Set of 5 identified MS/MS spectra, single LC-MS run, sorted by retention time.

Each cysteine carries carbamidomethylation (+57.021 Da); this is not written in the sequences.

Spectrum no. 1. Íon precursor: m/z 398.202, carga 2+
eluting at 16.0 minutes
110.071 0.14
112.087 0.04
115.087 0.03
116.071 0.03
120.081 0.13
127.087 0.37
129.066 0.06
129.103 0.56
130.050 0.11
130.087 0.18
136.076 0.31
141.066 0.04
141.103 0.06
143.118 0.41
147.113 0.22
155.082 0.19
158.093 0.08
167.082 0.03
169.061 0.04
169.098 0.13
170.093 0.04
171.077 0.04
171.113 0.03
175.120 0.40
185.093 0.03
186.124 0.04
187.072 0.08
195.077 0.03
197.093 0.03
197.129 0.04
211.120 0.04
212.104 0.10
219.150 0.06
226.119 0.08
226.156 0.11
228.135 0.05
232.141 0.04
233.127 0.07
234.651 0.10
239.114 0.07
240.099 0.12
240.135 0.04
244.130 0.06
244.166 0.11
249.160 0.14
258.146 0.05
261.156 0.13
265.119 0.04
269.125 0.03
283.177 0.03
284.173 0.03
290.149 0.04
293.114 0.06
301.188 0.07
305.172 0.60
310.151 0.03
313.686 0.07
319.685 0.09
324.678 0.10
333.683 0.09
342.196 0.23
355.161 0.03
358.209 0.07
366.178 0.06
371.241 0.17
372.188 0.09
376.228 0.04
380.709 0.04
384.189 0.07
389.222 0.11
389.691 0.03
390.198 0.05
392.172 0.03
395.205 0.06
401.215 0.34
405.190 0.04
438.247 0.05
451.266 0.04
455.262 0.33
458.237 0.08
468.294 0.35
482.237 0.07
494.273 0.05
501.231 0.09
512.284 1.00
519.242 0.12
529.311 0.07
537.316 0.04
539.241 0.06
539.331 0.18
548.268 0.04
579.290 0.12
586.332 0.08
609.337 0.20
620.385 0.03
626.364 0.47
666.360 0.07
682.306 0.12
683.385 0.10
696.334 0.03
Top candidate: Q(+0.98)GPGPGGPK
Posterior probability: 99%
Cleavages seen: 8 of 8 | Protein: Splicing factor, proline- and glutamine-rich (SFPQ, P23246) | Species: Homo sapiens
Assigned peaks: 512.284 y(6); 305.172 y(7)++; 129.103 y(1)-H2O; 455.262 y(5); 147.113 y(1); 609.337 y(7); 130.087 y(1)-NH3; 244.166 y(2); 226.156 y(2)-H2O; 212.104 int(GPG); 333.683 y(8)++; 187.072 b(2); 301.188 y(3); 358.209 y(4); 666.360 y(8); 366.178 int(PGPGG); 228.135 y(5)++; 169.061 b(2)-H2O; 389.691 p-NH3++; 283.177 y(3)-H2O; 269.125 int(GPGG)

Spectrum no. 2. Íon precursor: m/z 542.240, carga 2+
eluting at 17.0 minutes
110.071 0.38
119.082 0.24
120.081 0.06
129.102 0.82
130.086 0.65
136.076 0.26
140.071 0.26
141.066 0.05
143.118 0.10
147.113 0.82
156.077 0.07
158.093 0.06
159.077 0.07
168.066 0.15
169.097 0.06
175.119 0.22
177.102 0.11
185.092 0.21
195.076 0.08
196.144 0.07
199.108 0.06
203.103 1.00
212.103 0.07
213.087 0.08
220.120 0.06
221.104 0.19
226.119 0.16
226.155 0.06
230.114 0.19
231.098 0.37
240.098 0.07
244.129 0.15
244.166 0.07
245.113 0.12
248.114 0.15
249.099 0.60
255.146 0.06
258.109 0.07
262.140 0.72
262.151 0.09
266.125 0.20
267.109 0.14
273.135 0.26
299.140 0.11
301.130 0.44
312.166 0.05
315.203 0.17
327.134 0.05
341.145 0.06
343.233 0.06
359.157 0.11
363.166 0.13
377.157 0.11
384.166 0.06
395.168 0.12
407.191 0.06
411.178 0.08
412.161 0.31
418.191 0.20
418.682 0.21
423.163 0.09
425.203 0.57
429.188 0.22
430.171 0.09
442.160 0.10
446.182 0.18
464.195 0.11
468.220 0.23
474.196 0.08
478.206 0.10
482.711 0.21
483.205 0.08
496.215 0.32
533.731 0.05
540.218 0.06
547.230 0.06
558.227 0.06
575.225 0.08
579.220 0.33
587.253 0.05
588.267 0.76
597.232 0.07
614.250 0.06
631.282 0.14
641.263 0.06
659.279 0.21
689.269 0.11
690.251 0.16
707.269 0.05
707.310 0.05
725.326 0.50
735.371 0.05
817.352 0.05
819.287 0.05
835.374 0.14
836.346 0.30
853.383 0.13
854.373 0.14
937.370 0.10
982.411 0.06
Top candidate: TQ(+0.98)QHYYDK
Posterior probability: 95%
Cleavages seen: 6 of 7 | Protein: Glycogen phosphorylase, liver form (PYGL, P06737) | Species: Homo sapiens
Assigned peaks: 203.103 a(2); 129.102 y(1)-H2O; 147.113 y(1); 588.267 y(4); 262.140 y(2); 130.086 y(1)-NH3; 425.203 y(3); 725.326 y(5); 301.130 int(HY); 110.071 imm H; 231.098 b(2); 579.220 int(HYYD); 496.215 b(4); 273.135 int(HY-CO); 136.076 imm Y; 468.220 a(4); 429.188 int(QHY); 482.711 y(7)-H2O++; 418.682 y(6)-NH3++; 659.279 b(5); 266.125 int(QH); 418.191 y(6)-H2O++; 230.114 int(Q(+0.98)Q-CO); 244.129 y(2)-H2O; 835.374 y(6)-H2O; 631.282 a(5); 363.166 y(5)++; 853.383 y(6); 245.113 y(2)-NH3; 395.168 int(Q(+0.98)QH); 299.140 int(YY-CO); 464.195 int(HYY); 359.157 b(3); 937.370 b(7); 442.160 int(YYD); 478.206 b(4)-H2O; 483.205 y(7)-NH3++; 213.087 b(2)-H2O; 240.098 b(4)-NH3++; 258.109 int(Q(+0.98)Q); 407.191 y(3)-H2O; 558.227 int(Q(+0.98)QHY); 341.145 b(3)-H2O; 641.263 b(5)-H2O; 327.134 int(YY); 533.731 p-NH3++; 707.310 y(5)-H2O

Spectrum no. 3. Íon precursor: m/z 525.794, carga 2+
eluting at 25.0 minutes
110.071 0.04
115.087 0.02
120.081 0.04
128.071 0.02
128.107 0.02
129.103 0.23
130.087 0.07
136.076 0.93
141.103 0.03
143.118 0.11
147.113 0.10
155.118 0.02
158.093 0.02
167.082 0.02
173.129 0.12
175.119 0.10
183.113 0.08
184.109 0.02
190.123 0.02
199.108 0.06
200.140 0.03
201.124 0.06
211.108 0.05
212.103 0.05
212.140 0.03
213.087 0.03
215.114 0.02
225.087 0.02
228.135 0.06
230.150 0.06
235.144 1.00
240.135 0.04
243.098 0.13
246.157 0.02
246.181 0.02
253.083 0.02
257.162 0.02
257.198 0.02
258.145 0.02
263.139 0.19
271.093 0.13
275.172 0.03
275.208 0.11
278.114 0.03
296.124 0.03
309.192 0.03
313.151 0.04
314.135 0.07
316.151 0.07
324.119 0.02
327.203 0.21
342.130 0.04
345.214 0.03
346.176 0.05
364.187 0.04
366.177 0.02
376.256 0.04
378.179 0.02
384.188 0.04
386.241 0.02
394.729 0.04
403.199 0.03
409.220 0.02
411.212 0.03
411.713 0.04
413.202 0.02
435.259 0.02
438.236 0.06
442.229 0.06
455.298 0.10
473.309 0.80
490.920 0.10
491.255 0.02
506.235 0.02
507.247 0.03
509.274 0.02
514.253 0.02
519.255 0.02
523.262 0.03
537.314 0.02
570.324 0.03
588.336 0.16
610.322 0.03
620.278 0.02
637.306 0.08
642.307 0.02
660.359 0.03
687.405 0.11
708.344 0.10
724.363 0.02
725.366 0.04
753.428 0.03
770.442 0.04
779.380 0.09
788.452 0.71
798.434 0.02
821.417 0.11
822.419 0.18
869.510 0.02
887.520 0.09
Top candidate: YVTVDPTKK
Posterior probability: 99%
Cleavages seen: 8 of 8 | Protein: Cone cGMP-specific 3',5'-cyclic phosphodiesterase subunit alpha' (PDE6C, P51160) | Species: Homo sapiens
Assigned peaks: 235.144 a(2); 136.076 imm Y; 473.309 y(4); 788.452 y(7); 129.103 y(1)-H2O; 327.203 int(PTK); 263.139 b(2); 588.336 y(5); 173.129 int(VT-CO); 687.405 y(6); 275.208 y(2); 147.113 y(1); 455.298 y(4)-H2O; 887.520 y(8); 183.113 int(VT-H2O); 314.135 int(DPT); 130.087 y(1)-NH3; 316.151 int(TVD); 201.124 int(VT); 199.108 int(PT); 230.150 int(TK); 442.229 int(DPTK); 346.176 b(3)-H2O; 364.187 b(3); 376.256 y(3); 770.442 y(7)-H2O; 394.729 y(7)++; 212.140 int(TK-H2O); 296.124 int(DPT-H2O); 309.192 int(PTK-H2O); 213.087 int(DP); 570.324 y(5)-H2O; 435.259 y(8)-H2O++; 257.198 y(2)-H2O; 413.202 int(TVDP); 869.510 y(8)-H2O

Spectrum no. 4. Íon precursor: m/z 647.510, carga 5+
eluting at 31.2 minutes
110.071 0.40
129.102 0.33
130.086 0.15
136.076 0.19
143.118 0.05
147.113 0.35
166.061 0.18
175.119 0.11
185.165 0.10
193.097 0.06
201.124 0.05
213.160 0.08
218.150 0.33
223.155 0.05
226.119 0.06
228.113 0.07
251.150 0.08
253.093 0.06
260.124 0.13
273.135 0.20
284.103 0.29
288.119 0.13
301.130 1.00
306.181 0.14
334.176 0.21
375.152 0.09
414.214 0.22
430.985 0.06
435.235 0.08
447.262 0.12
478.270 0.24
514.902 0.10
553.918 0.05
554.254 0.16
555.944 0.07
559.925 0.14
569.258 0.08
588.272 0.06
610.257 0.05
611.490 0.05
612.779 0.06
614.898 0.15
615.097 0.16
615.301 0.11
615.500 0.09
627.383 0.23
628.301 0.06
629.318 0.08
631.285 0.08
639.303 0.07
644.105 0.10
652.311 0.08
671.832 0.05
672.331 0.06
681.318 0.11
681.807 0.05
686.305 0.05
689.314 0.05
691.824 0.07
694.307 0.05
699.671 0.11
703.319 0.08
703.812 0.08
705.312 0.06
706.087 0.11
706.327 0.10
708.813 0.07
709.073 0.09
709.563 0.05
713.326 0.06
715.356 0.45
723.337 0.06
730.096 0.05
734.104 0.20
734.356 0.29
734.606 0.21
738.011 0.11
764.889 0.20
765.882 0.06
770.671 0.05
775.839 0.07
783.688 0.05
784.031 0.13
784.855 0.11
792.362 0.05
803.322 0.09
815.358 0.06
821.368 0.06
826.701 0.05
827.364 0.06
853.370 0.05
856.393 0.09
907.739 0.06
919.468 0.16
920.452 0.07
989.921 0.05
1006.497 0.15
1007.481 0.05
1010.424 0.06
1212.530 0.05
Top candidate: YHLVDKEHDSAEGSHVSGQSN(+0.98)GRDPQALAK
Posterior probability: 90%
Competing matches: YHLVDKEHDSAEGSHVSGQ(+0.98)SNGRDPQALAK 5%
Cleavages seen: 14 of 29 | Protein: Protein argonaute-3 (AGO3, Q9H9G7) | Species: Homo sapiens
Assigned peaks, taking the likeliest candidate: 301.130 b(2); 715.356 y(14)++; 110.071 imm H; 147.113 y(1); 218.150 y(2); 129.102 y(1)-H2O; 478.270 y(9)++; 627.383 y(6); 414.214 b(3); 273.135 a(2); 764.889 y(15)++; 136.076 imm Y; 615.097 y(29)^5 isotope; 614.898 y(29)^5; 130.086 y(1)-NH3; 288.119 int(SAE); 738.011 y(22)+++; 784.855 b(14)++; 699.671 y(21)+++; 615.301 y(29)^5 2nd isotope; 185.165 int(LV-CO); 644.105 p-NH3^5; 615.500 y(29)^5 3rd isotope; 251.150 int(HL); 213.160 int(LV); 703.812 b(12)-H2O++; 631.285 b(17)+++; 569.258 b(15)+++; 555.944 y(16)+++; 775.839 b(14)-H2O++; 639.303 b(11)-H2O++; 226.119 int(PQ); 672.331 y(13)++ isotope; 253.093 int(HD); 612.779 b(10)++; 671.832 y(13)++; 201.124 y(2)-NH3; 223.155 int(HL-CO)

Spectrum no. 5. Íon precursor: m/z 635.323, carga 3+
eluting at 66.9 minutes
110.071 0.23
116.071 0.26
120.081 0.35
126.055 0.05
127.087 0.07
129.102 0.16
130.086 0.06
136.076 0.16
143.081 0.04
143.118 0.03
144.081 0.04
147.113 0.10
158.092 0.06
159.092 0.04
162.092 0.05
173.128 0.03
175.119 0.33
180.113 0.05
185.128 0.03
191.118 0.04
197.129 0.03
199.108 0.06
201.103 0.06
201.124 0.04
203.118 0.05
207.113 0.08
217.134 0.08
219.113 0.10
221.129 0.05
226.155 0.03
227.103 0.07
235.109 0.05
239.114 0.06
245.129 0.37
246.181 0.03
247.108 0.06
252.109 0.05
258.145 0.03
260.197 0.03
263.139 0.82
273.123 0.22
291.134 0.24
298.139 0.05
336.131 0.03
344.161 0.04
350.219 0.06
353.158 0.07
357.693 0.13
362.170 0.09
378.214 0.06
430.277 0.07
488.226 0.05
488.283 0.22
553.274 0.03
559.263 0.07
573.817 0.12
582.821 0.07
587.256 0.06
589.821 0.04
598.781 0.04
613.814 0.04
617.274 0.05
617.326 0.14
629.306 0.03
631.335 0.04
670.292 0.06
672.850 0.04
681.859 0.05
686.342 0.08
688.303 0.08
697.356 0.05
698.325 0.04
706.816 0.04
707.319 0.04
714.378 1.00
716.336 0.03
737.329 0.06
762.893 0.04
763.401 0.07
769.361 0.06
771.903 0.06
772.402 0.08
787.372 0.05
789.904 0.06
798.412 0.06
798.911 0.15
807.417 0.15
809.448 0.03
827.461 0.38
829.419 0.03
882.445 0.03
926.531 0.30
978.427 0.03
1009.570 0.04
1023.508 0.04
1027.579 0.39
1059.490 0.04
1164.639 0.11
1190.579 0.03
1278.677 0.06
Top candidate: (+42.01)-TFAYTNHTVLPEALER
Posterior probability: 99%
Cleavages seen: 11 of 15 | Protein: Glycogen phosphorylase, liver form (PYGL, P06737) | Species: Homo sapiens
Assigned peaks: 714.378 y(6); 263.139 a(2); 1027.579 y(9); 827.461 y(7); 120.081 imm F; 175.119 y(1); 926.531 y(8); 116.071 a(1); 291.134 b(2); 110.071 imm H; 273.123 b(2)-H2O; 488.283 y(4); 136.076 imm Y; 798.911 y(14)-NH3++; 807.417 y(14)++; 617.326 y(5); 357.693 y(6)++; 573.817 y(10)-H2O++; 1164.639 y(10); 219.113 int(FA); 362.170 b(3); 207.113 int(AY-CO); 772.402 y(13)++ isotope; 227.103 int(PE); 582.821 y(10)++; 763.401 y(13)-H2O++ isotope; 353.158 int(TNH); 771.903 y(13)++; 199.108 int(PE-CO); 1278.677 y(11); 798.412 y(14)-H2O++; 239.114 int(HT); 158.092 y(1)-NH3; 252.109 int(NH); 298.139 int(PEA); 697.356 y(6)-NH3; 681.859 y(12)-NH3++; 235.109 int(AY); 201.124 int(TV); 344.161 b(3)-H2O; 191.118 int(FA-CO); 762.893 y(13)-H2O++; 1009.570 y(9)-H2O; 631.335 y(11)-NH3++; 1059.490 b(9)-H2O; 173.128 int(TV-CO); 809.448 y(7)-H2O; 185.128 int(AL); 978.427 b(8); 1190.579 b(10)

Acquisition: Sample origin: Homo sapiens. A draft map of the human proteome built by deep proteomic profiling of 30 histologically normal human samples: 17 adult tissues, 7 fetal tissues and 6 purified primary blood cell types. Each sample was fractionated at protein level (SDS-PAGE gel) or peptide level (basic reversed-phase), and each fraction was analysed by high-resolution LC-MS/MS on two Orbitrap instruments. Sample conditions: clinical group: histologically normal; time: adult; material: retina; extract: SDS-PAGE gel protein fractionation; method: gel fractionation, LTQ Orbitrap Elite; fraction: 07. The peptides result from digestion with trypsin. The method of fragmentation was HCD.